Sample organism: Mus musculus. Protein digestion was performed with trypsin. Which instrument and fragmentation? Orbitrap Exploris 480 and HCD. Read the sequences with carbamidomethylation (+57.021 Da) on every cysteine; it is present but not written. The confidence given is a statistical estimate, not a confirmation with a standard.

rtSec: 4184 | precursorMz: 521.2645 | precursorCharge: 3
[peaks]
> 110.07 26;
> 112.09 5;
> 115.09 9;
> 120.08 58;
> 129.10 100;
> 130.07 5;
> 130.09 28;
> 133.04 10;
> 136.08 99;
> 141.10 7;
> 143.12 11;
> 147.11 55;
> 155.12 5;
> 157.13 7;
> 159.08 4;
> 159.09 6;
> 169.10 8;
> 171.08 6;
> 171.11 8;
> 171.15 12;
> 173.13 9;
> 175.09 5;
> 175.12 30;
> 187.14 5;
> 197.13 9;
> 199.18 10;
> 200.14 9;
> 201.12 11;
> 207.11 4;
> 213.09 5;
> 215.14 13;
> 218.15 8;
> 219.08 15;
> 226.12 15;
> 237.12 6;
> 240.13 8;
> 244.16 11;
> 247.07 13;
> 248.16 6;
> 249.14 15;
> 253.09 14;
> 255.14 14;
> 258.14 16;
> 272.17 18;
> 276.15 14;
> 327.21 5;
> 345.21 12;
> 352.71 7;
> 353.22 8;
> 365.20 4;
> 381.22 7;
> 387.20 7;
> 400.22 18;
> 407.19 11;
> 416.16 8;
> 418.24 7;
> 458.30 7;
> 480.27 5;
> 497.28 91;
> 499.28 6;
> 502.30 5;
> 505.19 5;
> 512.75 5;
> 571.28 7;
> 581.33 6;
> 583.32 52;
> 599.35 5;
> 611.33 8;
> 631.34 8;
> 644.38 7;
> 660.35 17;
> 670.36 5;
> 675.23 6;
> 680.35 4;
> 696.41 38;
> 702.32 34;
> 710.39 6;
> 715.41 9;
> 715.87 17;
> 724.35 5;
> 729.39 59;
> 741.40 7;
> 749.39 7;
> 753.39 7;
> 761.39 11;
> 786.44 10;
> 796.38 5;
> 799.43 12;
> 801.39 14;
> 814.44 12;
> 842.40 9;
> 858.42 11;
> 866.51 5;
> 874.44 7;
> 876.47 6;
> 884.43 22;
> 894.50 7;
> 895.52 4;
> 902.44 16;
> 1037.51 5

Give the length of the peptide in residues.
The peptide is 13 residues long.

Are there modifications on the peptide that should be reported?
None.

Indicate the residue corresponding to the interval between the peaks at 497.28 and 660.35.
A difference of 163.07 is observed; it matches tyrosine (Y), residue mass 163.06.

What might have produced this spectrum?
MGIREDVTYPQPR, firm, 99%

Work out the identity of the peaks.
136.08 -> imm Y, 497.28 -> y4, 702.32 -> b6, 175.12 -> y1, 884.43 -> b8-H2O, 272.17 -> y2, 715.87 -> y12²⁺, 660.35 -> y5, 902.44 -> b8, 249.14 -> y4²⁺, 801.39 -> b7, 255.14 -> y2-NH3, 761.39 -> y6, 874.44 -> a8, 112.09 -> imm R-NH3